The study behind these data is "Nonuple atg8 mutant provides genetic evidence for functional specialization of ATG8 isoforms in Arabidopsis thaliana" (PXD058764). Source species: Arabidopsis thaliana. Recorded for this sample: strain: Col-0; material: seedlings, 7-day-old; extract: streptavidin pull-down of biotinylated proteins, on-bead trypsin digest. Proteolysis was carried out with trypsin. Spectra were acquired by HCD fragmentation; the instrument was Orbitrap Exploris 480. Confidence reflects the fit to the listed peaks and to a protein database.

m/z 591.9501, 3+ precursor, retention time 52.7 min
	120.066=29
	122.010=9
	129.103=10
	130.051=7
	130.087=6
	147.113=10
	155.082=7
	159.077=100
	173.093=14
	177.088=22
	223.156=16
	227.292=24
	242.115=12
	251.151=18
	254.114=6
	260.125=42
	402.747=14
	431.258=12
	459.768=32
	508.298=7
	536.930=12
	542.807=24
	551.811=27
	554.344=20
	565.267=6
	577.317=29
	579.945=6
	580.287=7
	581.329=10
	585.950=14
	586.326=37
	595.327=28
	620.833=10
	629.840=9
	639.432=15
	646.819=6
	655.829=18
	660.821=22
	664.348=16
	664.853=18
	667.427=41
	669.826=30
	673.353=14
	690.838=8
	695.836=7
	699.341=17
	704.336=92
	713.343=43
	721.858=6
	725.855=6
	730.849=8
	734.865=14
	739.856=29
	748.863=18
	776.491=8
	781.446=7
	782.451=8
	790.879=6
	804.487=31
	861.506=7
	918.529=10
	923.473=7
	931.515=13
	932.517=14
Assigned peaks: y1 120.066 | int GP 155.082 | y2-H2O 159.077 | int AT 173.093 | y2 177.088 | int LH-CO 223.156 | int GPS 242.115 | int LH 251.151 | y3-H2O 260.125 | b7++ 402.747 | b8++ 431.258 | b9++ 459.768 | b10++ 508.298 | b11-H2O++ 542.807 | b11++ 551.811 | b5 554.344 | p-H2O+++ 585.950 | b12-H2O++ 586.326 | b12++ 595.327 | a6 639.432 | b13-H2O++ 660.821 | b6 667.427 | b13++ 669.826 | b14-H2O++ 704.336 | b14++ 713.343 | b15-H2O++ 739.856 | b15++ 748.863 | a7 776.491 | b16-NH3++ 790.879 | b7 804.487 | b8 861.506 | b9 918.529
Matches:
  RVLGQLHGGPSSC[Methylthio]SATGT | 99%
Monoisotopic mass: 1772.8298 Da; Precursor error: -0.7 ppm; Observed mass: 1772.828 Da